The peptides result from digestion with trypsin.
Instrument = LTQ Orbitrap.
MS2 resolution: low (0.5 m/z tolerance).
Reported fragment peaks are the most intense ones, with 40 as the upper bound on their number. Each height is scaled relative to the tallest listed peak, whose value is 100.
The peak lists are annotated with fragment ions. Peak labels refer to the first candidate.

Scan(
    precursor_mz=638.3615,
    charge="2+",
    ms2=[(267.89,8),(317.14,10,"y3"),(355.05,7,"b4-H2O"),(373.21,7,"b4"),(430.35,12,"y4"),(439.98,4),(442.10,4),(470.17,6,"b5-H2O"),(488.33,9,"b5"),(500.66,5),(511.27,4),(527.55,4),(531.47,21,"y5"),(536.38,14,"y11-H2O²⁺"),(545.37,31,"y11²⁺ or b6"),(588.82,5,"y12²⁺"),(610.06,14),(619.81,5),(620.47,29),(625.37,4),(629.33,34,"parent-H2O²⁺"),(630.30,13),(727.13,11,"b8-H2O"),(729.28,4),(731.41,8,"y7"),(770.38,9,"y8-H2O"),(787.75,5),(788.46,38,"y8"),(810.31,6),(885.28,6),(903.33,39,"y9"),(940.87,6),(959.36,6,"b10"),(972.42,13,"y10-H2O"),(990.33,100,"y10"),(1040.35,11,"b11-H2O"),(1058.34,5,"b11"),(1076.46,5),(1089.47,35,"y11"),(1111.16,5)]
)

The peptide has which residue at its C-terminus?
K, that is, lysine.

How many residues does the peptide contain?
13 residues long.

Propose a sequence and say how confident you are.
VSVSDGTVTIVAK (99%)